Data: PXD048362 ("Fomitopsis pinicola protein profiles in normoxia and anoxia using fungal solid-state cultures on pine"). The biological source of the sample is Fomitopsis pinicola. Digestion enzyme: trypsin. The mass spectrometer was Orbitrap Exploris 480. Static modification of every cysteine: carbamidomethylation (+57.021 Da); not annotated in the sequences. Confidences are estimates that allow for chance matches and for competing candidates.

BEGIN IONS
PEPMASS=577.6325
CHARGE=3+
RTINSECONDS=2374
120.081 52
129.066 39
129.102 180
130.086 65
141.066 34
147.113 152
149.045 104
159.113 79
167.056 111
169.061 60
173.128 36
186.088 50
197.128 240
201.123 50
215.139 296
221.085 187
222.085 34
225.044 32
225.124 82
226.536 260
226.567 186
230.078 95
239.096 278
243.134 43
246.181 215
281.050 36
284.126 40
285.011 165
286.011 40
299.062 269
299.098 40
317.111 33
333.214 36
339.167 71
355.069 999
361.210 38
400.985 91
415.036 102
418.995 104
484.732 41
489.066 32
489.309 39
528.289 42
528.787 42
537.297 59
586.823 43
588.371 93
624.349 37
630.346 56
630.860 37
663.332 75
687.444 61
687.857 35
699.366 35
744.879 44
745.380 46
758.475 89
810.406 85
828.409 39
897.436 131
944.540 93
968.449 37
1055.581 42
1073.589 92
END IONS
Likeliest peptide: ELNDSVEGEAVVKDVK, probability 99%
Mods: none | Chemical formula: C73H123N19O29 | Calculated monoisotopic mass: 1729.8734 Da | Backbone bonds with an ion: 13 of 15 | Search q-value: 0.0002 | Protein: NEDD8-activating enzyme E1 regulatory subunit (FOMPIDRAFT_62763, S8EB36) | Position in protein: 113-128 | Neutral mass: 1729.876 Da | Residues whose order the peaks leave open: E1-L2, G8-E9
Ion assignments:
y1: 147.11
y2: 246.18
y3: 361.21
y4: 489.31
y5: 588.37
y6: 687.44
y7: 758.48
y9: 944.54
y10: 1073.59
y10^2+: 537.30
y11^2+: 586.82
y12^2+: 630.35
y13^2+: 687.86
y14^2+: 744.88
b2: 243.13
y1-H2O: 129.10
y1-NH3: 130.09
y10-H2O: 1055.58
y10-H2O^2+: 528.29
y10-NH3^2+: 528.79
b2-H2O: 225.12
b3-H2O: 339.17
a2: 215.14
internal NDS-H2O: 299.10
internal NDS: 317.11
y14^2+ 13C: 745.38